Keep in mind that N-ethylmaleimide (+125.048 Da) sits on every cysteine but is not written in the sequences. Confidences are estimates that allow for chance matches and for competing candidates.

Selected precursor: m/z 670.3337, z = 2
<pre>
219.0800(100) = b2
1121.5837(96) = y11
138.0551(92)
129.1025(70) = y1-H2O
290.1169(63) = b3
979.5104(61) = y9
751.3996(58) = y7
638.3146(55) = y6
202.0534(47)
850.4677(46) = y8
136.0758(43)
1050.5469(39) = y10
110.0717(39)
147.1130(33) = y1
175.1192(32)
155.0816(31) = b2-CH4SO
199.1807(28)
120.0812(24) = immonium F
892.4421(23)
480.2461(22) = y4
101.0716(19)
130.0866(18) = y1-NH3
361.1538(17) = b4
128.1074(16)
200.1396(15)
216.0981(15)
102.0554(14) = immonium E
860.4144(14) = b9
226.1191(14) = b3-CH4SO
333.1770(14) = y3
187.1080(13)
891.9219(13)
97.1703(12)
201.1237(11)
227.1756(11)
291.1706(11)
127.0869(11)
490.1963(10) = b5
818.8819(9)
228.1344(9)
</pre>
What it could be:
1. AM(+15.99)AAEVIGTFGEK (99%)
Modifications: oxidation on M2
Molecular formula: C58H94N14O20S
Calculated monoisotopic mass: 1338.6490 Da
Intensity explained: 63%
Backbone bonds with an ion: 9 of 12
Measured neutral mass: 1338.653 Da

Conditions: Biological source: Drosophila melanogaster. Recorded for this sample: strain: S2R+; material: cells; genotype: control knockdown (lacZ dsRNA). The peptides come from proteins digested with trypsin. Recorded with HCD fragmentation (instrument: Q Exactive Plus).